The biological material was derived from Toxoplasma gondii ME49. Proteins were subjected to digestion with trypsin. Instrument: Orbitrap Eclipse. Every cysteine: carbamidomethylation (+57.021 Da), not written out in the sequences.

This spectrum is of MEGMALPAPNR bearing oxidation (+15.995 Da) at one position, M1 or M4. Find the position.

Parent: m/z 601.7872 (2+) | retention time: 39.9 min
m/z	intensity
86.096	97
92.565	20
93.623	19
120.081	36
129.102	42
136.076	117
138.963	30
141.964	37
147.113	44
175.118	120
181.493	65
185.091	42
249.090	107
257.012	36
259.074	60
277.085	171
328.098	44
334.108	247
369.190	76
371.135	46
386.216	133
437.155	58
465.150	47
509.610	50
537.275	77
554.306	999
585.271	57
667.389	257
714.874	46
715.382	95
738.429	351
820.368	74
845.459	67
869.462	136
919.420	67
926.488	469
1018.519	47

Looking at b2+ at 277.085, b3+ at 334.108 and y9+ at 926.488, the match is with M1, not with M4. M1 is the modified position, so the peptide reads M[Oxidation]EGMALPAPNR.

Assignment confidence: very high, 99%
Peak identities:
y1+ 175.118
y3+ 386.216
y5+ 554.306
y6+ 667.389
y7+ 738.429
y8+ 869.462
y9+ 926.488
b2+ 277.085
b3+ 334.108
b4+ 465.150
y3-NH3+ 369.190
y5-NH3+ 537.275
b2-H2O+ 259.074
b6-CH4SO+ 585.271
a2+ 249.090
a4+ 437.155
Imm-L/I 86.096